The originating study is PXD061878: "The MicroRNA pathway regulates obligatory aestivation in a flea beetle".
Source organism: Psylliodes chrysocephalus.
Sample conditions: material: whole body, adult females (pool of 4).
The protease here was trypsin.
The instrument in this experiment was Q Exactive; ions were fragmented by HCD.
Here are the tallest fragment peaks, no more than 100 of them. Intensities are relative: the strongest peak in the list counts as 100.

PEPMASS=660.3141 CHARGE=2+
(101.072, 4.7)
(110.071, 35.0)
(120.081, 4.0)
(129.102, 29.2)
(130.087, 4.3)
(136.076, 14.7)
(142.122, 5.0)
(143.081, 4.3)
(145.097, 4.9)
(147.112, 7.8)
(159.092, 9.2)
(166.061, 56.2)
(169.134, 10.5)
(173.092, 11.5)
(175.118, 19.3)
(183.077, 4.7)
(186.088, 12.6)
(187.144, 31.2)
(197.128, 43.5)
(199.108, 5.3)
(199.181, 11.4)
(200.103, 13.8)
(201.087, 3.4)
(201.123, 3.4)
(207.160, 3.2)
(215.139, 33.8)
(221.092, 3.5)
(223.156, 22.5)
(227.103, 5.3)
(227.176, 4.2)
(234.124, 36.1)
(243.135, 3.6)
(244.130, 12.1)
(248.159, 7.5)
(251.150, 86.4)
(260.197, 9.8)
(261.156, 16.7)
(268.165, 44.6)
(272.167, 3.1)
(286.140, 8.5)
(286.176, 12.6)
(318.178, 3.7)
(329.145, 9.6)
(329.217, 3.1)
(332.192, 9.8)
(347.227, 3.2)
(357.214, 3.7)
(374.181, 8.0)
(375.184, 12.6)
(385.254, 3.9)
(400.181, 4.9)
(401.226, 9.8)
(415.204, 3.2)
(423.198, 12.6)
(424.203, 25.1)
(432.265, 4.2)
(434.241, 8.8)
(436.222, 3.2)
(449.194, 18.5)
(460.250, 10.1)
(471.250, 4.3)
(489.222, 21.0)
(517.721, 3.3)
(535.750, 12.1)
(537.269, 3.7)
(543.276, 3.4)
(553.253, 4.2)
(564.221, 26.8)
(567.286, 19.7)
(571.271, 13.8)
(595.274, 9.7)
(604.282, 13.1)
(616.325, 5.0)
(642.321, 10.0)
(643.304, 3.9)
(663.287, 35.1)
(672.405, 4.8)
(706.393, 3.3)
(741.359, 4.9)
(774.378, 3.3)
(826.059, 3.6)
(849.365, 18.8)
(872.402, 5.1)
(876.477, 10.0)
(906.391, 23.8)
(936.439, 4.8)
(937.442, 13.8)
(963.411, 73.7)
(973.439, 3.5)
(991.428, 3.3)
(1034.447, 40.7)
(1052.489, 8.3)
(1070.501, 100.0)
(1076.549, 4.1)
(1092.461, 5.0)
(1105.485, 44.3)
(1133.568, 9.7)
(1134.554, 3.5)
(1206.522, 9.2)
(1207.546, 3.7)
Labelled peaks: {"y1": 175.118, "y3": 449.194, "y4": 564.221, "y5": 663.287, "y6": 849.365, "y7": 906.391, "y8": 963.411, "y9": 1034.447, "y9(2+)": 517.721, "y10": 1105.485, "y10(2+)": 553.253, "y11": 1206.522, "b2": 215.139, "b3": 286.176, "b4": 357.214, "b6": 471.250, "b2-H2O": 197.128, "b3-H2O": 268.165, "a2": 187.144, "a4": 329.217, "int(AGG)": 186.088, "int(AAG)": 200.103, "int(TAA)": 244.130, "immonium W": 159.092}
Possible identities: {"ITAAGGWVDC(cam)NR": "secure"}
Formula: C55H86N18O18S | From protein: protein-serine/threonine phosphatase (PSYICH_LOCUS3248, A0A9P0CF31) | Residues: 165-176 | Species: Psylliodes chrysocephalus | Observed mass: 1318.614 Da